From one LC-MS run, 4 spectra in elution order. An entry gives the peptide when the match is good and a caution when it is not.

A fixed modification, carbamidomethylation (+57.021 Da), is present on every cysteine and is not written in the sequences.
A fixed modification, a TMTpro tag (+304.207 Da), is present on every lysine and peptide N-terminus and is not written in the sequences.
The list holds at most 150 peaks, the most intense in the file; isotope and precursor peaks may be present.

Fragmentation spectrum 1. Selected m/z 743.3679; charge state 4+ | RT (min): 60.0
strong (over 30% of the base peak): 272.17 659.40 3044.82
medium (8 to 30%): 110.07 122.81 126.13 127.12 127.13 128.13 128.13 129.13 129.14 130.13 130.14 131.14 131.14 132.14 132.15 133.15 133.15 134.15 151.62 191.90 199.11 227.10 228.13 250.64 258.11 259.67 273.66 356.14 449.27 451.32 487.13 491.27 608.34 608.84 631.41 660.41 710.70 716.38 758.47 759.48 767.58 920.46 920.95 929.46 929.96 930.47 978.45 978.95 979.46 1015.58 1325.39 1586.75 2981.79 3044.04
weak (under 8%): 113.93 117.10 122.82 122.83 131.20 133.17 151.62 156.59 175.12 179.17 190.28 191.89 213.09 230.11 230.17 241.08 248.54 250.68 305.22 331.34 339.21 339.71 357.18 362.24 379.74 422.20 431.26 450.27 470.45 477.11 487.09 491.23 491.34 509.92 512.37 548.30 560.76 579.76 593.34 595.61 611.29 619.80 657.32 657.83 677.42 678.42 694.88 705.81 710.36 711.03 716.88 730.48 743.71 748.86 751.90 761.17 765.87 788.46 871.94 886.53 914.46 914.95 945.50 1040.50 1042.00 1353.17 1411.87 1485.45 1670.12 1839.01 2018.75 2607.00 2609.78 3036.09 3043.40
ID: GSPIVQEPEEASEPKEESS[+79.9663]PR
Confidence: 0.85
Lower-ranked matches: GSPIVQEPEEASEPKEES[+79.9663]SPR (prob. 0.15)
Elemental formula: C111[13C]14H203N28[15N]4O48P; Monoisotopic mass: 2969.4516 Da; Precursor error: -3.1 ppm; Backbone bonds with an ion: 9 of 20; From protein: Ankyrin-2 (Ank2, Q8C8R3); Taxon: Mus musculus; Neutral mass: 2969.442 Da
Labelled peaks, taking the likeliest candidate:
y1 175.12
y2 272.17
y8^2 657.32
y14^2 978.45
b1 362.24
b2 449.27
b4 659.40
b5 758.47
b6 886.53
b7 1015.58
y8-H3PO4^2 608.34
y10-H3PO4^2 716.38
y11-H3PO4^2 751.90
y14-H3PO4^2 929.46
b2-H2O 431.26
a4 631.41
a5 730.48
int. EPE 356.14
int. VQE 357.18
tag ion 305.22
reporter 126.13
reporter 127.12
reporter 127.13
reporter 128.13
reporter 128.13
reporter 129.13
reporter 129.14
reporter 130.13
reporter 130.14
reporter 131.14
reporter 131.14
reporter 132.14
reporter 132.15
reporter 133.15
reporter 133.15
reporter 134.15
b2 13C 450.27
y8-H3PO4^2 13C 608.84
y8^2 13C 657.83
b4 13C 660.41
y10-H3PO4^2 13C 716.88
b5 13C 759.48
y14-H3PO4^2 13C 929.96
y14-H3PO4^2 13C2 930.47
y14^2 13C 978.95
y14^2 13C2 979.46

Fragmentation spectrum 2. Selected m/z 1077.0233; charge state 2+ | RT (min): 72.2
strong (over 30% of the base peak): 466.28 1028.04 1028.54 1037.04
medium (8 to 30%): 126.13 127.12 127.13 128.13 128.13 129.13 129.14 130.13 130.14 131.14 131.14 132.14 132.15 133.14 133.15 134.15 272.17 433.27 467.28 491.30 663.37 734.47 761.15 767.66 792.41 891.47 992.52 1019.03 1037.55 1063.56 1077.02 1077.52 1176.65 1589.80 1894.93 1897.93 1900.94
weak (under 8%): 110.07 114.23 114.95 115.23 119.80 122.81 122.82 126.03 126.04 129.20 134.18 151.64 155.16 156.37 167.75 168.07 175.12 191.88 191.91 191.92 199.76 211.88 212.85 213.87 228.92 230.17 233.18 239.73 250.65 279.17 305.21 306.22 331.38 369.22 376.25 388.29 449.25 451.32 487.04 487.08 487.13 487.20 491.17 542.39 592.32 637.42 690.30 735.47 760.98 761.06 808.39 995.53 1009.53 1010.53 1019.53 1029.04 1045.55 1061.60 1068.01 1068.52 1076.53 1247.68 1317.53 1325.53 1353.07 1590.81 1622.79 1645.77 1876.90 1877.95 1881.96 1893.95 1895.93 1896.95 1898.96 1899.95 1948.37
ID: QTEEVTALASEGS[+79.9663]PPPR
Confidence: 0.99
Elemental formula: C82[13C]7H147N22[15N]2O35P; Monoisotopic mass: 2152.0374 Da; Precursor error: -2.5 ppm; Backbone bonds with an ion: 13 of 16; From protein: Nuclear exosome regulator NRDE2 (Nrde2, Q80XC6); Taxon: Mus musculus; Neutral mass: 2152.032 Da
Labelled peaks:
y1 175.12
y2 272.17
y3 369.22
y4 466.28
y6 690.30
b1 433.27
b3 663.37
b4 792.41
b5 891.47
b6 992.52
b7 1063.56
b8 1176.65
b9 1247.68
y4-NH3 449.25
y6-H3PO4 592.32
y8-H3PO4 808.39
y16-H3PO4 1622.79
b7-H2O 1045.55
b13-H3PO4 1589.80
prec-H3PO4^2 1028.04
prec-H2O^2 1068.01
prec^2 1077.02
tag ion 305.21
reporter 126.13
reporter 127.12
reporter 127.13
reporter 128.13
reporter 128.13
reporter 129.13
reporter 129.14
reporter 130.13
reporter 130.14
reporter 131.14
reporter 131.14
reporter 132.14
reporter 132.15
reporter 133.14
reporter 133.15
reporter 134.15
y4 13C 467.28
prec-H3PO4^2 13C 1028.54
prec-H3PO4^2 13C2 1029.04
prec-H2O^2 13C 1068.52
prec^2 13C 1077.52
b13-H3PO4 13C 1590.81

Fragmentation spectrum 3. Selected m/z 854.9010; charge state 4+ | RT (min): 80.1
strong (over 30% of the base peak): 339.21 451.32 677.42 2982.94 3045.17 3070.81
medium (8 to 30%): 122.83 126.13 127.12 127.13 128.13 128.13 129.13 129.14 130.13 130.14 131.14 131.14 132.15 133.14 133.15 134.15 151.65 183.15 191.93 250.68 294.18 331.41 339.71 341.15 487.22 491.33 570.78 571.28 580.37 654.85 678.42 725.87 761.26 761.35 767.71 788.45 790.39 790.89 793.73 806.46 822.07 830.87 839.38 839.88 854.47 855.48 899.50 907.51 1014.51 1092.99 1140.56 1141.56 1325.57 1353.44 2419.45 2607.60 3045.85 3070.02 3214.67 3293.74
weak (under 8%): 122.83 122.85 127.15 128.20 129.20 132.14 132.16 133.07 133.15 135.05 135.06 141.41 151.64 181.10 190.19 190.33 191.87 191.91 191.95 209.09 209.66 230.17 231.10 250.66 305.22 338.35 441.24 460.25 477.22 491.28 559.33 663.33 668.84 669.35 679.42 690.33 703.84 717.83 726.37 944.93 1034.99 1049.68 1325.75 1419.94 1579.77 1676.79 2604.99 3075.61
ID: ITNHEDGS[+79.9663]PVNEPNETT[+79.9663]PLTEPEK
Confidence: 0.80
Lower-ranked matches: ITNHEDGS[+79.9663]PVNEPNET[+79.9663]TPLTEPEK (prob. 0.20)
From protein: Neural cell adhesion molecule 2 (Ncam2, O35136); Taxon: Mus musculus; Neutral mass: 3415.575 Da
Labelled peaks, taking the likeliest candidate:
y1 451.32
y2 580.37
y3 677.42
y3^2 339.21
y4 806.46
y5 907.51
y7^2 559.33
b5 899.50
b6 1014.51
b10^2 717.83
b12^2 839.38
b14^2 944.93
y4-H2O 788.45
b5-H2O^2 441.24
b8-H3PO4 1140.56
b8-H3PO4^2 570.78
b10-H3PO4^2 668.84
b11-H3PO4^2 725.87
b12-H3PO4 1579.77
b12-H3PO4^2 790.39
b12-NH3^2 830.87
int. NEP 341.15
tag ion 305.22
reporter 126.13
reporter 127.12
reporter 127.13
reporter 128.13
reporter 128.13
reporter 129.13
reporter 129.14
reporter 130.13
reporter 130.14
reporter 131.14
reporter 131.14
reporter 132.14
reporter 132.15
reporter 133.14
reporter 133.15
reporter 133.15
reporter 134.15
y3^2 13C 339.71
b8-H3PO4^2 13C 571.28
y3 13C 678.42
y3 13C2 679.42
b11-H3PO4^2 13C 726.37
b12-H3PO4^2 13C 790.89
b12^2 13C 839.88
b8-H3PO4 13C 1141.56

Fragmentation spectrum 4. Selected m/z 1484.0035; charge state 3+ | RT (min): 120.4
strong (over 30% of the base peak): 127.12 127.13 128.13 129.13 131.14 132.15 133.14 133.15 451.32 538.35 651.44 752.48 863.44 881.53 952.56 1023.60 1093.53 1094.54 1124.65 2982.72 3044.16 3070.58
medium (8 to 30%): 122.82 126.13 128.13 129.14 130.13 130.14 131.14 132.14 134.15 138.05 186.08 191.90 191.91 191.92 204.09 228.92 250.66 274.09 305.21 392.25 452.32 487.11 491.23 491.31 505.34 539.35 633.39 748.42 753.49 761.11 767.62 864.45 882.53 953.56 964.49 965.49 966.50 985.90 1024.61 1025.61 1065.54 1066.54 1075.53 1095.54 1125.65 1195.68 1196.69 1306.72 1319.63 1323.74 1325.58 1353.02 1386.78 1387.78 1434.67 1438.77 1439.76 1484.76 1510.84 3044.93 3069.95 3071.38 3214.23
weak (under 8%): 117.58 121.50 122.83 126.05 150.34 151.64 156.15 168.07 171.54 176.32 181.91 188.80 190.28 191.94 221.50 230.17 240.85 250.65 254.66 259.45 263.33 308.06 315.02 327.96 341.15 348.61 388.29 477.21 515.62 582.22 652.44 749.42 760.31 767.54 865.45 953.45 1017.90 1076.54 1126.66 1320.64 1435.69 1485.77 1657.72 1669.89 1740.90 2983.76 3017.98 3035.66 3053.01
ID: SLQDDTEPENGS[+79.9663]DIS[+79.9663]SAENEQTEADQATAAETLSK
Confidence: 0.25
Lower-ranked matches: SLQDDTEPENGS[+79.9663]DISS[+79.9663]AENEQTEADQATAAETLSK (prob. 0.20); SLQDDTEPENGSDIS[+79.9663]S[+79.9663]AENEQTEADQATAAETLSK (prob. 0.15); SLQDDTEPENGS[+79.9663]DISSAENEQT[+79.9663]EADQATAAETLSK (prob. 0.10)
Neutral mass: 4448.989 Da
Labelled peaks, taking the likeliest candidate:
y1 451.32
y2 538.35
y3 651.44
y4 752.48
y5 881.53
y6 952.56
y7 1023.60
y8 1124.65
y9 1195.68
y10 1323.74
y11 1438.77
b1 392.25
b2 505.34
b3 633.39
b4 748.42
b5 863.44
b6 964.49
b7 1093.53
b9 1319.63
y10-NH3 1306.72
b7-H2O 1075.53
a7 1065.54
int. PEN 341.15
tag ion 305.21
reporter 126.13
reporter 127.12
reporter 127.13
reporter 128.13
reporter 128.13
reporter 129.13
reporter 129.14
reporter 130.13
reporter 130.14
reporter 131.14
reporter 131.14
reporter 132.14
reporter 132.15
reporter 133.14
reporter 133.15
reporter 134.15
y1 13C 452.32
y2 13C 539.35
y3 13C 652.44
b4 13C 749.42
y4 13C 753.49
b5 13C 864.45
b5 13C2 865.45
y5 13C 882.53
y6 13C 953.56
b6 13C 965.49
b6 13C2 966.50
y7 13C 1024.61
y7 13C2 1025.61
a7 13C 1066.54
b7-H2O 13C 1076.54
b7 13C 1094.54
b7 13C2 1095.54
y8 13C 1125.65
y9 13C 1196.69
b9 13C 1320.64

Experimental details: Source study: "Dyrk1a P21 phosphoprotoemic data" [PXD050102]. Sample: Mus musculus. Whole brains snap-frozen, trypsin-digested, fractionated by solid-phase extraction; phosphopeptides enriched by site-specific antibody immunoaffinity (protein A beads); LC-MS/MS on Orbitrap Fusion. Sample details: material: whole brain; time: postnatal day 21; extract: phosphopeptide immunoaffinity enrichment. Proteolysis was carried out with trypsin. Instrument: Orbitrap Fusion; fragmentation: HCD.